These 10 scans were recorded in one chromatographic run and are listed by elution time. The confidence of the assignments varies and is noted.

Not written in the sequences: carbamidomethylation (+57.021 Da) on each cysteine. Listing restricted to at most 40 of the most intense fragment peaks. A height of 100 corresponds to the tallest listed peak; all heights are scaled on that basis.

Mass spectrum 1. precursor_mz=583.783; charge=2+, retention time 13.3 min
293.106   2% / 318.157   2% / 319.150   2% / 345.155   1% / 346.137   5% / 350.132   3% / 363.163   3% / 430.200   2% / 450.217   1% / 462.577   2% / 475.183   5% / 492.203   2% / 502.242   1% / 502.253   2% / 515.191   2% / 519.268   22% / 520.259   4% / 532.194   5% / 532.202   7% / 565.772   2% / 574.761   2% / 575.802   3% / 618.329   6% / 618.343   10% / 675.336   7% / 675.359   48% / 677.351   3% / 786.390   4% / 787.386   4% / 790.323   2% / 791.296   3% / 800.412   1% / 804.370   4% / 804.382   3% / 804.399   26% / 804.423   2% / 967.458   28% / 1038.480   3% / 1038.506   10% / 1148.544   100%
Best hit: QAYEGVCIAR
Confidence: 99%
Formula: C49H79N15O16S; Cleavages seen: 6 of 9; Observed mass: 1165.551 Da; Residues whose order the peaks leave open: C7-R10
Peak identities: {"519.268": "y4", "618.343": "y5 +V", "675.359": "y6 +G", "804.399": "y7 +E", "967.458": "y8 +Y", "1038.506": "y9 +A", "363.163": "b3 +QAY", "492.203": "b4 +E", "502.242": "y4-NH3", "786.390": "y7-H2O", "787.386": "y7-NH3", "345.155": "b3-H2O", "346.137": "b3-NH3", "475.183": "b4-NH3", "532.202": "b5-NH3", "790.323": "b7-H2O", "791.296": "b7-NH3", "350.132": "int. YEG"}

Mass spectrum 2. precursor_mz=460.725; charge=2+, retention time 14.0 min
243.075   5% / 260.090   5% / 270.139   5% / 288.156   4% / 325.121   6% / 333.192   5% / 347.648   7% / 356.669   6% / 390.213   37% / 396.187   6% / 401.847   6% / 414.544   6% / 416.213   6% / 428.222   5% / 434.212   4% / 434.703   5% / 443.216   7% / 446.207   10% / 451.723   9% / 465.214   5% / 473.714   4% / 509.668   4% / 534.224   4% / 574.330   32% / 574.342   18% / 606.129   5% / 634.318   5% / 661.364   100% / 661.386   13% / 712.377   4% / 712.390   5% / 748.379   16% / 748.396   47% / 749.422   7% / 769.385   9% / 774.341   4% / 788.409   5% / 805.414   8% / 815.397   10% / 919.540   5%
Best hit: DGSSIAGWK
Confidence: 99%
Formula: C40H61N11O14; Cleavages seen: 7 of 8; Observed mass: 919.435 Da; Residues whose order the peaks leave open: I5-A6
Peak identities: {"333.192": "y2 +WK", "390.213": "y3 +G", "574.330": "y5 +IA", "661.364": "y6 +S", "748.396": "y7 +S", "805.414": "y8 +G", "260.090": "b3 +DGS", "774.341": "b8", "451.723": "prec-H2O^2", "288.156": "int. SSI"}

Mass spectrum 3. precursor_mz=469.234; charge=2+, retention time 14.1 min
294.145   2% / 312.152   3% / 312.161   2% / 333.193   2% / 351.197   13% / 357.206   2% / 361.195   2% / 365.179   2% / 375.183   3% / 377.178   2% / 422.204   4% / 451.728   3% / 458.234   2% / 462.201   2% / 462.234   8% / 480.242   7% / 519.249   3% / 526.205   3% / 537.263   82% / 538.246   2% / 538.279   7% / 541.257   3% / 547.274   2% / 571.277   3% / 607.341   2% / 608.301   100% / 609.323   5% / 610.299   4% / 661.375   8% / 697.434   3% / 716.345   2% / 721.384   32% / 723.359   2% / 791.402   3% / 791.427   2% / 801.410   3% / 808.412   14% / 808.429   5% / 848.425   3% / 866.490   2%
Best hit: ESLAGEFGK
Confidence: 99%
Formula: C41H64N10O15; Cleavages seen: 6 of 8; Observed mass: 936.453 Da; Residues whose order the peaks leave open: F7-K9
Peak identities: {"351.197": "y3 +FGK", "480.242": "y4 +E", "537.263": "y5 +G", "608.301": "y6 +A", "721.384": "y7 +L", "361.195": "y7^2", "808.412": "y8 +S", "462.234": "y4-H2O", "519.249": "y5-H2O", "312.152": "b3-H2O"}

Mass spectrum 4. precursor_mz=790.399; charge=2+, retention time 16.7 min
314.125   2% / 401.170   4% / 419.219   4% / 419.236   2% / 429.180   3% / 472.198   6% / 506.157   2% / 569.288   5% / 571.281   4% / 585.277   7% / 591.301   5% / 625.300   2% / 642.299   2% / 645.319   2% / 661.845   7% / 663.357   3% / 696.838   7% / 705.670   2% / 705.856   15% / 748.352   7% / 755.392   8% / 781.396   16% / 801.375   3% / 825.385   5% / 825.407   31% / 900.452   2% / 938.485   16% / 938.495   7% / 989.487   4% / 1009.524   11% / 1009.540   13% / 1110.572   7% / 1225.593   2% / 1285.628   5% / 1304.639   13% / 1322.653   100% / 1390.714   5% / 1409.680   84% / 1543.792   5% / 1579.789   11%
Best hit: AVSPDTAIYATATGNK
Confidence: 99%
Formula: C68H110N18O25; Cleavages seen: 9 of 15; Observed mass: 1578.783 Da; Residues whose order the peaks leave open: A1-V2, Y9-A10, T11-A12, T13-K16
Peak identities: {"419.219": "y4", "591.301": "y6 +TA", "825.407": "y8 +YA", "938.495": "y9 +I", "1009.524": "y10 +A", "1110.572": "y11 +T", "1225.593": "y12 +D", "1322.653": "y13 +P", "661.845": "y13^2", "1409.680": "y14 +S", "571.281": "b6", "642.299": "b7 +A", "755.392": "b8 +I", "989.487": "b10 +YA", "645.319": "y7-NH3", "1304.639": "y13-H2O", "696.838": "y14-NH3^2", "900.452": "b9-H2O", "781.396": "prec-H2O^2", "1579.789": "prec"}

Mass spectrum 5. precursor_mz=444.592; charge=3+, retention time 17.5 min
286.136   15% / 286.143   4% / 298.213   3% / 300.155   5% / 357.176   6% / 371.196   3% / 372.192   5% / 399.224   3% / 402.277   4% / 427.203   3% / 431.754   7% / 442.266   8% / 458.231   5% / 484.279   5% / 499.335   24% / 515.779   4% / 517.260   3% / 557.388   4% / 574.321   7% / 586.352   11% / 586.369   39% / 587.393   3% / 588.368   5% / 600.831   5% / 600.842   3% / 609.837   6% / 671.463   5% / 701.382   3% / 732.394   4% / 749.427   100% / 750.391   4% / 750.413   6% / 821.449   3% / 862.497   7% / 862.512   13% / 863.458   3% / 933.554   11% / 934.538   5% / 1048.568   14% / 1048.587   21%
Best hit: IAVDALYSPVKR
Confidence: 99%
Formula: C61H102N16O17; Cleavages seen: 9 of 11; Observed mass: 1330.754 Da; Residues whose order the peaks leave open: V10-R12
Peak identities: {"402.277": "y3 +VKR", "499.335": "y4 +P", "586.369": "y5 +S", "749.427": "y6 +Y", "862.512": "y7 +L", "431.754": "y7^2", "933.554": "y8 +A", "1048.587": "y9 +D", "574.321": "y10^2 +V", "609.837": "y11^2 +A", "399.224": "b4", "732.394": "y6-NH3", "515.779": "y9-H2O^2", "600.842": "y11-H2O^2", "300.155": "int. DAL", "357.176": "int. AVDA"}

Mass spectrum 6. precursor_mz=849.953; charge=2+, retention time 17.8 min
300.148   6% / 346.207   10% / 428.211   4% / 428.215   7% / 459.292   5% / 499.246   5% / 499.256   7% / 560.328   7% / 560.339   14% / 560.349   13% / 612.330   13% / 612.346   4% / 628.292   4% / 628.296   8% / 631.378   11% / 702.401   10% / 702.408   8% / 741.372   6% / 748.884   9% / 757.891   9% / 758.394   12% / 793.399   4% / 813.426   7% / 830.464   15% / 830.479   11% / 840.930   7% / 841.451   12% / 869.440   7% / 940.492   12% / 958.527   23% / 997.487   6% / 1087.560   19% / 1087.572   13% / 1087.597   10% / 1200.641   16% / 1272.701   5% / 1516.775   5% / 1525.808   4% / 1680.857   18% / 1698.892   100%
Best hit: IAQDALEQQAATLQAK
Confidence: 99%
Formula: C72H123N21O26; Cleavages seen: 12 of 15; Observed mass: 1697.891 Da; Residues whose order the peaks leave open: Q3-D4, Q14-K16
Peak identities: {"346.207": "y3 +QAK", "459.292": "y4 +L", "560.339": "y5 +T", "631.378": "y6 +A", "702.408": "y7 +A", "830.479": "y8 +Q", "958.527": "y9 +Q", "1087.572": "y10 +E", "1200.641": "y11 +L", "757.891": "y14^2 +QDA", "793.399": "y15^2 +A", "428.215": "b4", "499.256": "b5 +A", "612.330": "b6 +L", "741.372": "b7 +E", "869.440": "b8 +Q", "997.487": "b9 +Q", "748.884": "y14-H2O^2", "841.451": "prec-NH3^2", "1698.892": "prec", "428.211": "int. QDAL", "499.246": "int. LEQQ", "758.394": "y14^2+i"}

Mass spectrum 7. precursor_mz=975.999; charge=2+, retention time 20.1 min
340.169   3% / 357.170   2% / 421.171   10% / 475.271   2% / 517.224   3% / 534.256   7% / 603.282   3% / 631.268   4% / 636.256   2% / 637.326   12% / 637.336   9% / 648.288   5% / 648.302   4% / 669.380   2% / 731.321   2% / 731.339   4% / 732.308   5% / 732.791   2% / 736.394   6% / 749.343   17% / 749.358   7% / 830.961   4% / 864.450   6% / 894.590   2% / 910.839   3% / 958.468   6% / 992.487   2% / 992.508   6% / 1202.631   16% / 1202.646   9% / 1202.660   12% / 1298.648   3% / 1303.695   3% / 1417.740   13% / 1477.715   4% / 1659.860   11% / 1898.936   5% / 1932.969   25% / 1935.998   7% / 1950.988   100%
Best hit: YQELNTPIQQVYQAQK
Confidence: 99%
Formula: C87H135N23O28; Cleavages seen: 10 of 15; Observed mass: 1949.983 Da; Residues whose order the peaks leave open: Y1-Q2, P7-I8, Q13-K16
Peak identities: {"637.326": "y5", "736.394": "y6 +V", "864.450": "y7 +Q", "992.508": "y8 +Q", "1202.660": "y10 +PI", "1303.695": "y11 +T", "1417.740": "y12 +N", "1659.860": "y14 +EL", "421.171": "b3 +YQE", "534.256": "b4 +L", "648.302": "b5 +N", "749.343": "b6 +T", "1477.715": "b12", "517.224": "b4-NH3", "631.268": "b5-NH3", "731.339": "b6-H2O", "732.308": "b6-NH3", "1950.988": "prec"}

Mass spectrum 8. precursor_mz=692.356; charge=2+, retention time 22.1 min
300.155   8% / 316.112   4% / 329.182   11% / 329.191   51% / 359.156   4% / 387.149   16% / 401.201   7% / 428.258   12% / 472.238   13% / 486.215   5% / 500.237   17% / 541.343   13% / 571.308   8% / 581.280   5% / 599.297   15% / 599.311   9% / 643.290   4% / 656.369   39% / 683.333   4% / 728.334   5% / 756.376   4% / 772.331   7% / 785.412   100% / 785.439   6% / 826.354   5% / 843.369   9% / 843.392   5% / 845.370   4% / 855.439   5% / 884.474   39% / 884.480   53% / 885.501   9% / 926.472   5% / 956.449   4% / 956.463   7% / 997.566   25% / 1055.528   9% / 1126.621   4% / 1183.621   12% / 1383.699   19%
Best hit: AEGEIVEDLVPGR
Confidence: 99%
Formula: C59H98N16O22; Cleavages seen: 9 of 12; Observed mass: 1382.697 Da; Residues whose order the peaks leave open: A1-E2, P11-R13
Peak identities: {"329.191": "y3 +PGR", "428.258": "y4 +V", "541.343": "y5 +L", "656.369": "y6 +D", "785.412": "y7 +E", "884.480": "y8 +V", "997.566": "y9 +I", "1126.621": "y10 +E", "1183.621": "y11 +G", "387.149": "b4", "500.237": "b5 +I", "599.297": "b6 +V", "728.334": "b7 +E", "843.369": "b8 +D", "956.463": "b9 +L", "1055.528": "b10 +V", "359.156": "a4", "472.238": "a5", "571.308": "a6", "1383.699": "prec", "300.155": "int. GEI", "316.112": "int. EGE"}

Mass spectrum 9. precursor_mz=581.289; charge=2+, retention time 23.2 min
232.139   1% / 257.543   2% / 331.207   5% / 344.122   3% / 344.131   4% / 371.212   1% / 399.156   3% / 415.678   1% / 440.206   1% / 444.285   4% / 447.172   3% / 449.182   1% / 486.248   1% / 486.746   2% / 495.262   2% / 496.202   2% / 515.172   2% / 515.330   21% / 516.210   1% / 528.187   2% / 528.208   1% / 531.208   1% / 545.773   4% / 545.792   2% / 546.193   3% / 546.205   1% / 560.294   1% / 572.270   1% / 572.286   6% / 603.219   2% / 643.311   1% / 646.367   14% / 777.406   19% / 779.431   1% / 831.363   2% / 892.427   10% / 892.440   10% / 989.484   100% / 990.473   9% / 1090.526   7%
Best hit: ATPDMMALVGR
Confidence: 99%
Formula: C48H84N14O15S2; Cleavages seen: 9 of 10; Observed mass: 1160.563 Da; Residues whose order the peaks leave open: G10-R11
Peak identities: {"232.139": "y2 +GR", "331.207": "y3 +V", "444.285": "y4 +L", "515.330": "y5 +A", "646.367": "y6 +M", "777.406": "y7 +M", "892.440": "y8 +D", "989.484": "y9 +P", "1090.526": "y10 +T", "545.773": "y10^2", "516.210": "b5", "831.363": "b8 +MAL", "486.248": "y9-H2O^2", "572.286": "prec-H2O^2", "344.122": "int. PDM", "546.205": "int. PDMMA", "486.746": "y9-H2O^2+i"}

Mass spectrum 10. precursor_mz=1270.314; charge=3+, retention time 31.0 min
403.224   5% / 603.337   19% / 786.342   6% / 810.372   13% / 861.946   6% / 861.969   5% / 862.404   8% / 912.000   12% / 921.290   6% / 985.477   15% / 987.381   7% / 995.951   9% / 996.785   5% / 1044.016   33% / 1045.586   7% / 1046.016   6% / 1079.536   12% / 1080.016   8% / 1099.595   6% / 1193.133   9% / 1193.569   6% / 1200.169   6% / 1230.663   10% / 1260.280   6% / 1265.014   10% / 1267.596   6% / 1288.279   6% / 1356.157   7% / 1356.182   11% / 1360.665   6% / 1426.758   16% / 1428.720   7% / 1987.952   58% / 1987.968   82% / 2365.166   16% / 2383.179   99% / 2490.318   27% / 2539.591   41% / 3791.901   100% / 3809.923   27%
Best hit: ASGVVNTENLLNTLPQAVPGITSNVNN[+0.9840]GSNGTATVDLR
Confidence: 40%
Other contenders: ASGVVNTENLLNTLPQAVPGITSNVNNGSN[+0.9840]GTATVDLR, 35%; ASGVVNTENLLNTLPQAVPGITSNVN[+0.9840]NGSNGTATVDLR, 5%
The site of the modification is ambiguous.
Observed mass: 3807.920 Da
Peak identities, taking the likeliest candidate: {"403.224": "y3 +DLR", "603.337": "y5 +TV", "810.372": "y16^2", "1987.968": "y20", "1044.016": "y21^2 +V", "1079.536": "y22^2 +A", "2383.179": "y24 +PQ", "1356.182": "y27^2 +NTL", "985.477": "b10", "1426.758": "b14", "2490.318": "b25", "2365.166": "y24-H2O"}

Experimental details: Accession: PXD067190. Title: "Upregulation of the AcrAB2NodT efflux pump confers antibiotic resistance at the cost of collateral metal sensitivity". The sample material stems from Caulobacter vibrioides. Protease: trypsin. Spectra from timsTOF Pro.